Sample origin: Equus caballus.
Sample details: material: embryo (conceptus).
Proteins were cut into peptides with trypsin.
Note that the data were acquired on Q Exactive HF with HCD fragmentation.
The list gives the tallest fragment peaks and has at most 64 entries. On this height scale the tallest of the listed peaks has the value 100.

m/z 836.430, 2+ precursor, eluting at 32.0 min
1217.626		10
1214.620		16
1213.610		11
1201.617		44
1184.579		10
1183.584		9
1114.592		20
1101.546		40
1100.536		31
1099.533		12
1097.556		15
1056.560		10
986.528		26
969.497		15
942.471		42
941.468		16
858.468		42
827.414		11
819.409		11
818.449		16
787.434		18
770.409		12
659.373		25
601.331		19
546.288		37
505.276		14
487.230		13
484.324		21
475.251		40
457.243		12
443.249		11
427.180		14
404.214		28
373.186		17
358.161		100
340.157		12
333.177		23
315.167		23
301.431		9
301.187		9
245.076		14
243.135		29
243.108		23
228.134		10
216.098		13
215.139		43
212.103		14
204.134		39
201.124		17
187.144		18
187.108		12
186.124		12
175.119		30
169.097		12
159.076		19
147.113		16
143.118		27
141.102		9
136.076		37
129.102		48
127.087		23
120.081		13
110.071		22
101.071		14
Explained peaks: y1 = 147.113, y2 = 333.177, y3 = 404.214, y4 = 475.251, y5 = 546.288, y6 = 659.373, y7 = 787.434, y8 = 858.468, y9 = 986.528, y10 = 1114.592, y11 = 1201.617, b2 = 243.135, b3 = 358.161, y1-H2O = 129.102, y2-H2O = 315.167, y4-H2O = 457.243, y7-NH3 = 770.409, y9-NH3 = 969.497, y10-NH3 = 1097.556, a2 = 215.139, internal LS = 201.124, internal SQ = 216.098, internal ED = 245.076, imm Q = 101.071
Match: IEDLSQQAQLAAAE[Carbamidomethyl]K
Reliability: 45%
Other possibilities: IEDLSQQAQLAAAEK[Carbamidomethyl] (prob. 30%); another sequence or form (prob. 25%)
The site of the modification is ambiguous.